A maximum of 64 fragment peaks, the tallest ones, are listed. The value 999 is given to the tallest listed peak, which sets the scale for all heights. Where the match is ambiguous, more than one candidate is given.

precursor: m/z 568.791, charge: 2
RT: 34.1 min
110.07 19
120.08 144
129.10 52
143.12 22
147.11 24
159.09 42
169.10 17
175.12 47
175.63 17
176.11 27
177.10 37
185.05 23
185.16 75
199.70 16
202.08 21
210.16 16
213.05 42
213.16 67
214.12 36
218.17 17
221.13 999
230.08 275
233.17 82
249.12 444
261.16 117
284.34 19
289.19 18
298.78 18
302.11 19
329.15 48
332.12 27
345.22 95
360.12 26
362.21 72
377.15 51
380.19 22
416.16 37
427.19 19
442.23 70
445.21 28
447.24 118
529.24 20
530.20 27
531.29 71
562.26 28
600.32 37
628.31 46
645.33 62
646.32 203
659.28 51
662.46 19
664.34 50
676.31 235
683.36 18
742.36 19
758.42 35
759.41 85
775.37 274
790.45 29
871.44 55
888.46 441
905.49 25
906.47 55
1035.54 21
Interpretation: TFLVNDWNK [high]
Modifications: none
Chemical formula: C53H77N13O15
Calculated monoisotopic mass: 1135.5662 Da
Cleavages seen: 8 of 8
Protein's organism: Flavobacterium johnsoniae
Measured neutral mass: 1135.567 Da
Order not fixed by the main ion series: none
Identified fragments: 221.13 -> a2, 249.12 -> b2, 888.46 -> y7, 775.37 -> y6, 676.31 -> y5, 120.08 -> immonium F, 447.24 -> y3, 261.16 -> y2, 185.16 -> int(LV-CO), 362.21 -> b3, 442.23 -> int(LVND), 213.16 -> int(LV), 871.44 -> y7-NH3, 129.10 -> y1-H2O, 659.28 -> y5-NH3, 329.15 -> int(VND), 159.09 -> immonium W, 416.16 -> int(NDW), 214.12 -> int(VN), 562.26 -> y4, 530.20 -> int(NDWN), 147.11 -> y1, 1035.54 -> y8, 302.11 -> int(DW)
Probable co-eluting peptide: DNFINADGLR (2+, m/z 567.78): 175.12 -> y1, 230.08 -> b2, 345.22 -> y3, 377.15 -> b3, 531.29 -> y5, 645.33 -> y6, 758.42 -> y7, 905.49 -> y8

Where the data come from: The sample was obtained from Flavobacterium johnsoniae UW101. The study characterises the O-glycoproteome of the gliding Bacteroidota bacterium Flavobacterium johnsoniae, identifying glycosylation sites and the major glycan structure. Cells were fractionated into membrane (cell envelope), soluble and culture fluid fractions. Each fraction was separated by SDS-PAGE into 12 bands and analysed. The sample: strain: UW101; extract: SDS-PAGE gel bands, trypsin digest. The proteins underwent trypsin digestion. The instrument used was Orbitrap Fusion Lumos.